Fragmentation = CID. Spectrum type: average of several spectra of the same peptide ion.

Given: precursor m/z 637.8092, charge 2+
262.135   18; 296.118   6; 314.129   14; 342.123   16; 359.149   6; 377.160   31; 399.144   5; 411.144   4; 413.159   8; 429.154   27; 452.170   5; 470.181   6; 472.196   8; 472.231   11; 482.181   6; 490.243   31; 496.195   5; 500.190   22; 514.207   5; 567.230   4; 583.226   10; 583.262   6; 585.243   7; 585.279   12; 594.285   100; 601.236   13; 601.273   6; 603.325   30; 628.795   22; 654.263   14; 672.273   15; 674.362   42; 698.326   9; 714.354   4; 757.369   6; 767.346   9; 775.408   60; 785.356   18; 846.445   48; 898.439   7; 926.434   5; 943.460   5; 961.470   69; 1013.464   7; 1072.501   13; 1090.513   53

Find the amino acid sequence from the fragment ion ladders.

The uncharged mass of the precursor at m/z 637.8092 (2+) is 1273.604 Da.

In the y series, reading runs from the C-terminus and begins at water plus a proton (19.018):
y2 262.135: +243.117 = a gap consistent with D + K, or G + W, or R + S
y3 377.160: +115.025 = D
y4 490.243: +113.083 = L/I
y5 603.325: +113.082 = L/I
y6 674.362: +71.037 = A
y7 775.408: +101.046 = T
y8 846.445: +71.037 = A
y9 961.470: +115.025 = D
y10 1090.513: +129.043 = E
What is left from the last y ion to MH+: 184.10 = a gap consistent with P + S

From the N-terminus, the b series, with one proton (1.007) as its origin:
b ion 314.129: +313.122 = residues not identified by this step
b ion 429.154: +115.025 = D
b ion 500.190: +71.036 = A
b ion 601.236: +101.046 = T
b ion 672.273: +71.037 = A
b ion 785.356: +113.083 = L/I
b ion 898.439: +113.083 = L/I
b ion 1013.464: +115.025 = D
Final b -> MH+ less water: 243.14 = a gap consistent with D + K, or R + S

Combined: <gap 184.10>EDATALLD<gap 243.117>. These steps give only the mass of each gap. Leu and Ile weigh the same, so both are written L.

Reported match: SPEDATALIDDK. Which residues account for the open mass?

The gap of 184.10 is SP, calculated 184.085.
The gap of 243.117 is DK, calculated 243.122.
The whole peptide comes to 1273.604 Da, against 1273.604 measured.

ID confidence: almost certain, 99%
Peak identities: 262.135: y2, 377.160: y3, 490.243: y4, 603.325: y5, 674.362: y6, 775.408: y7, 846.445: y8, 961.470: y9, 1090.513: y10, 594.285: y11++, 314.129: b3, 429.154: b4, 500.190: b5, 601.236: b6, 672.273: b7, 785.356: b8, 898.439: b9, 1013.464: b10, 359.149: y3-H2O, 472.231: y4-H2O, 943.460: y9-H2O, 1072.501: y10-H2O, 585.279: y11-H2O++, 296.118: b3-H2O, 411.144: b4-H2O, 482.181: b5-H2O, 583.226: b6-H2O, 654.263: b7-H2O, 767.346: b8-H2O, 472.196: a5, 757.369: a8, 628.795: parent-H2O++, 342.123: int(PED), 413.159: int(PEDA), 514.207: int(PEDAT), 585.243: int(PEDATA)